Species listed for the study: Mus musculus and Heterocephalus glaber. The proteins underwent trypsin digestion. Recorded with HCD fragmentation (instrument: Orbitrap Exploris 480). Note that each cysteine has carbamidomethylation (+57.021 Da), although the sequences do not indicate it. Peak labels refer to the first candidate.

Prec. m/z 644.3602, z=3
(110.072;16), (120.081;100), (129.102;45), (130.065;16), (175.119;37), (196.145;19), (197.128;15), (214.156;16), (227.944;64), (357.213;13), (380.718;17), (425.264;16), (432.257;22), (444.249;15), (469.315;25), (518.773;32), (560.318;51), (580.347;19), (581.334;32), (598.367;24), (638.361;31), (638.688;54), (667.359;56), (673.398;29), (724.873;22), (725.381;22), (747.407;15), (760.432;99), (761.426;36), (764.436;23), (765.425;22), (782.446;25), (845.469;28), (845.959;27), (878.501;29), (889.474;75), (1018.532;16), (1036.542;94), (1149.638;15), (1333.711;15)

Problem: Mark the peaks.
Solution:
| m/z | ion |
|---|---|
| 120.081 | immonium F |
| 175.119 | y1 |
| 214.156 | a2 |
| 357.213 | int. KLD |
| 380.718 | y6 2+ |
| 432.257 | y3 |
| 518.773 | y8 2+ |
| 560.318 | y4 |
| 580.347 | b5-H2O |
| 581.334 | b5-NH3 |
| 638.361 | p-H2O 3+ |
| 638.688 | p-NH3 3+ |
| 667.359 | y11 2+ |
| 673.398 | y5 |
| 724.873 | y12 2+ |
| 725.381 | y12 2+ isotope |
| 760.432 | y6 |
| 764.436 | b7-H2O |
| 765.425 | b7-NH3 |
| 782.446 | b7 |
| 845.469 | y14 2+ |
| 878.501 | b8-NH3 |
| 889.474 | y7 |
| 1018.532 | y8-H2O |
| 1036.542 | y8 |
| 1149.638 | y9 |
| 1333.711 | y11 |

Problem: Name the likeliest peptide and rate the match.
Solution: QLKLDPSIFESLQKER (confidence 99%)